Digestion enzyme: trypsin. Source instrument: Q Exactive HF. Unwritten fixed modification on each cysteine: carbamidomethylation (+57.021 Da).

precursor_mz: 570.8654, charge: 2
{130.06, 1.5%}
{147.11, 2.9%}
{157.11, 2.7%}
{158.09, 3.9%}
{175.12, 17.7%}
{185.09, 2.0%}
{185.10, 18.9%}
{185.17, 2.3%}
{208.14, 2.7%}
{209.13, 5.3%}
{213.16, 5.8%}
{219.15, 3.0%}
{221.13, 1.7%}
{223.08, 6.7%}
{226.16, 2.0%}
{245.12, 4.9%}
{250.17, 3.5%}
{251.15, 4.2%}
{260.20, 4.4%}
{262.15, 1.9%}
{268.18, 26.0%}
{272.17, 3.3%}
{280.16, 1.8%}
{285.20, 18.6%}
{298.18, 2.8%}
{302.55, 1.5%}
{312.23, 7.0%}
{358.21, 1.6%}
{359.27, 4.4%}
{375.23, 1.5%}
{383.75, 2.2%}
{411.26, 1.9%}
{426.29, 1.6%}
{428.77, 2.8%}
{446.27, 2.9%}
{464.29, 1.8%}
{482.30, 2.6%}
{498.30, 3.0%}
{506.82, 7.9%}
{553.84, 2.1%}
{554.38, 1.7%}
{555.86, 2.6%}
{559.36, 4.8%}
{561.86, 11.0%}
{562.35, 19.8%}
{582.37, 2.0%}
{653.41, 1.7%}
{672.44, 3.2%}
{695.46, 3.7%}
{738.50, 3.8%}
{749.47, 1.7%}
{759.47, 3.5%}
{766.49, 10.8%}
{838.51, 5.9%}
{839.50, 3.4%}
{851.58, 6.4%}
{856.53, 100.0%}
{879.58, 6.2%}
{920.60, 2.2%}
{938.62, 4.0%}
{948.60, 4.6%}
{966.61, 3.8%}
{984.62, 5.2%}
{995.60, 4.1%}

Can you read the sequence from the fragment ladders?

Precursor neutral mass is 1139.716 Da (m/z 570.8654, charge state 2+).

The y series is read from the C-terminus and starts from water plus a proton (19.018):
y1 175.12: +156.10 = R
y2 262.15: +87.03 = S
y3 375.23: +113.08 = L/I
y4 446.27: +71.04 = A
y5 559.36: +113.09 = L/I
y6 672.44: +113.08 = L/I
y7 759.47: +87.03 = S
y8 856.53: +97.06 = P
Gap between the last y ion and the whole peptide (MH+): 284.19 = a gap that fits K + R (order open)

b series, read from the N-terminus, beginning at a proton (1.007):
b2 285.20: +284.19 = a gap that fits K + R (order open)
b 582.37: +297.17 = a gap (residues unknown)
b 695.46: +113.09 = L/I
b 766.49: +71.03 = A
b 879.58: +113.09 = L/I
b 966.61: +87.03 = S
Subtracting water and the last b ion from MH+: 156.10 = R

Reading, N- to C-terminus: {284.19}PSLLALSR (unresolved stretches are given as masses). Each L may be isoleucine.

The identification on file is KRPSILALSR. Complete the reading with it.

284.19: KR, 284.196 by calculation
The whole peptide comes to 1139.714 Da, against 1139.716 measured.

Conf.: 99%
Matched peaks:
m/z 856.53: y8
m/z 268.18: b2-NH3
m/z 562.35: parent-NH3++
m/z 285.20: b2
m/z 175.12: y1
m/z 561.86: parent-H2O++
m/z 766.49: b7
m/z 506.82: y9++
m/z 851.58: a8
m/z 879.58: b8
m/z 838.51: y8-H2O
m/z 245.12: y2-NH3
m/z 559.36: y5
m/z 948.60: b9-H2O
m/z 995.60: y9-NH3
m/z 938.62: a9
m/z 158.09: y1-NH3
m/z 966.61: b9
m/z 738.50: a7
m/z 695.46: b6
m/z 759.47: y7
m/z 839.50: y8-NH3
m/z 672.44: y6
m/z 498.30: y9-NH3++
m/z 446.27: y4
m/z 298.18: int. PSI
m/z 428.77: y8++
m/z 157.11: y1-H2O
m/z 482.30: int. PSILA
m/z 383.75: b7++
m/z 185.09: int. PS
m/z 582.37: b5
m/z 262.15: y2
m/z 411.26: int. PSIL
m/z 280.16: int. PSI-H2O
m/z 554.38: a5
m/z 749.47: b7-NH3
m/z 358.21: y3-NH3
m/z 375.23: y3